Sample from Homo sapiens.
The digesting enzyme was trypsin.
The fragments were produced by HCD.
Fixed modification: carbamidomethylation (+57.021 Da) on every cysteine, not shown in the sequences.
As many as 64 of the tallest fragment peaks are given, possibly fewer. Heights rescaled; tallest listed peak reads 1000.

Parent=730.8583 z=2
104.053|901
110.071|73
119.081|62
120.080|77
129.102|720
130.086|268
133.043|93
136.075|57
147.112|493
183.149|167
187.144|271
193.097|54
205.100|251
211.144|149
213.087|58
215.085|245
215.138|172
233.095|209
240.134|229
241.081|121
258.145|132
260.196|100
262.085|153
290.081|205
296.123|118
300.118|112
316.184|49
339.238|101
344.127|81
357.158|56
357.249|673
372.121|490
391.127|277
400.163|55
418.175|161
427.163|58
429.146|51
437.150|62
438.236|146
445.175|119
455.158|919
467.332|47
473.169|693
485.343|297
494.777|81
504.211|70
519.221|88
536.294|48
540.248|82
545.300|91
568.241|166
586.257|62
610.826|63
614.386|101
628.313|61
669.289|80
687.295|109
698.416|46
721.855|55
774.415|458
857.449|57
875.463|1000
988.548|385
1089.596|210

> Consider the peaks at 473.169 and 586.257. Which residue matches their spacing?
The step is 113.088; leucine or isoleucine (L/I) has residue mass 113.084 and matches it.

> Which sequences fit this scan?
(-17.03)-QEMTLTCEKPIK, 99%

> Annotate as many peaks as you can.
147.112 → y1
260.196 → y2
357.249 → y3
485.343 → y4
614.386 → y5
774.415 → y6
875.463 → y7
438.236 → y7++
988.548 → y8
494.777 → y8++
1089.596 → y9
545.300 → y9++
610.826 → y10++
241.081 → b2
372.121 → b3
473.169 → b4
586.257 → b5
687.295 → b6
129.102 → y1-H2O
130.086 → y1-NH3
339.238 → y3-H2O
467.332 → y4-H2O
857.449 → y7-H2O
536.294 → y9-H2O++
455.158 → b4-H2O
568.241 → b5-H2O
669.289 → b6-H2O
213.087 → a2
344.127 → a3
445.175 → a4
721.855 → parent-H2O++
183.149 → PI-CO internal
187.144 → TL-CO internal
205.100 → MT-CO internal
211.144 → PI internal
215.085 → MT-H2O internal
215.138 → TL internal
233.095 → MT internal
240.134 → EK-H2O internal
258.145 → EK internal
262.085 → TC internal
290.081 → CE internal
316.184 → TLT internal
391.127 → TCE internal
400.163 → CEK-H2O internal
418.175 → CEK internal
504.211 → LTCE internal
519.221 → TCEK internal
104.053 → imm M
133.043 → imm C(cam)

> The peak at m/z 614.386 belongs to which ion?
m/z: 614.386 | Ion: y5 | Description: the last 5 residues (EKPIK), charge 1+

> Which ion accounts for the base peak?
Peak at m/z 875.463, assigned y7: the last 7 residues (TCEKPIK), charge 1+.

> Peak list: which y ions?
y1, y2, y3, y4, y5, y6, y7, y8, y9 and y10.